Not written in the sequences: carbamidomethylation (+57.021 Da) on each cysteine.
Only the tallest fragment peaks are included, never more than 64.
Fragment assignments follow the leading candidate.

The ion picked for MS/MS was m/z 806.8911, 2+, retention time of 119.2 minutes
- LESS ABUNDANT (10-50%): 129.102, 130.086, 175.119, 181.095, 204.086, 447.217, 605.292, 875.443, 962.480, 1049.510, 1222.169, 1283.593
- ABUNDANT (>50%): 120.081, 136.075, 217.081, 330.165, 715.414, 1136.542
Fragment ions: y_7 at 715.414, y_11 at 1136.542, b_2 at 217.081, immonium F at 120.081, b_3 at 330.165, y_10 at 1049.510, y_9 at 962.480, y_1-H2O at 129.102, y_1-NH3 at 130.086, y_8 at 875.443
Suggested sequence: TDLFSSSCPGGIMLK (confidence 0.99)
Error: +2.5 ppm; Explained intensity: 73%; Cleavages seen: 7 of 14; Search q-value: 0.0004; Observed mass: 1611.768 Da

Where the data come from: Protein digestion was performed with trypsin. Instrument = Q Exactive Plus.